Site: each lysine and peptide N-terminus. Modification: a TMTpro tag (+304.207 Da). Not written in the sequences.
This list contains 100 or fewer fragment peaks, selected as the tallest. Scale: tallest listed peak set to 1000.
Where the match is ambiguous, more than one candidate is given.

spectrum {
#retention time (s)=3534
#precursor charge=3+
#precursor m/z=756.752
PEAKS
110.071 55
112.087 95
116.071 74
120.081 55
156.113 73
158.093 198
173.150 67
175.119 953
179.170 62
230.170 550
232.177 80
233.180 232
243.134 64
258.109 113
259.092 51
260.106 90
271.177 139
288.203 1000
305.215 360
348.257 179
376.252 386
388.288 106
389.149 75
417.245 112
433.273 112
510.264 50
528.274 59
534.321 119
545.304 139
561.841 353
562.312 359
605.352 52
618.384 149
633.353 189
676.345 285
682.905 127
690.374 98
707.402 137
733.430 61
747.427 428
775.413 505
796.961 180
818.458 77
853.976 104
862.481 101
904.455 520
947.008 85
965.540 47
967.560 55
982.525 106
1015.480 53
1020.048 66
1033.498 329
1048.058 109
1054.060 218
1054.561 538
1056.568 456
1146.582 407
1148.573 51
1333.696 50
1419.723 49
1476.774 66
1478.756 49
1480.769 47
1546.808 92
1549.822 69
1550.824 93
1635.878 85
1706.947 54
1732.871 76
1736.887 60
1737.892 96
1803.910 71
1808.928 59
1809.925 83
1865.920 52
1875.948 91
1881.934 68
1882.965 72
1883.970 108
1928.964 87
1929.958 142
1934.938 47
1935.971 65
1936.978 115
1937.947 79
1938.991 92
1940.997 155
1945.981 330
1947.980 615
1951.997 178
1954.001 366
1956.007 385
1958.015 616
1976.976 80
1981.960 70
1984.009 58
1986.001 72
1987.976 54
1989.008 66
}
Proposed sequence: AGEAGKLEEVMQELR [99%]
Modifications: only the fixed ones
Formula: C85[13C]14H168N22[15N]4O31S
Share of listed intensity explained: 51%
Backbone bonds with an ion: 14 of 14
From protein: Coronin-1B (CORO1B, Q9BR76)
Protein positions: 447-461
Organism: Homo sapiens
Residues the ladder does not order: none
Annotated peaks: 288.20 -> y2+, 175.12 -> y1+, 904.46 -> y7+, 775.41 -> y6+, 747.43 -> b9++, 1146.58 -> y9+, 376.25 -> b1+, 305.22 -> intact tag, 562.31 -> b3+, 561.84 -> b6++, 1033.50 -> y8+, 676.35 -> y5+, 158.09 -> y1-NH3+, 633.35 -> b4+, 796.96 -> b10++, 348.26 -> a1+, 618.38 -> b7++, 271.18 -> y2-NH3+, 545.30 -> y4+, 682.91 -> b8++, 534.32 -> a3+, 258.11 -> QE internal, 433.27 -> b2+, 417.25 -> y3+, 982.53 -> b13-NH3++, 853.98 -> y12++, 862.48 -> b11++, 690.37 -> b5+, 112.09 -> R-NH3 immonium, 260.11 -> MQ internal, 947.01 -> y14++, 818.46 -> y11++, 389.15 -> MQE internal, 243.13 -> LE internal, 528.27 -> y4-NH3+, 1706.95 -> y12+, 1015.48 -> y8-H2O+, 259.09 -> EE internal

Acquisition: Organism of origin: Homo sapiens. LNCaP nuclear lysates treated with RNA ligands; SPROX, TPP or triple helix pulldown; iFASP digestion, TMT 16-plex labelling, offline C18 cleanup; LC-MS/MS on Orbitrap Exploris 480. Conditions of this sample: strain: LNCaP; material: nuclear lysate. Enzyme used for proteolysis: trypsin. For these measurements the instrument was Orbitrap Exploris 480 and fragmentation was done by HCD.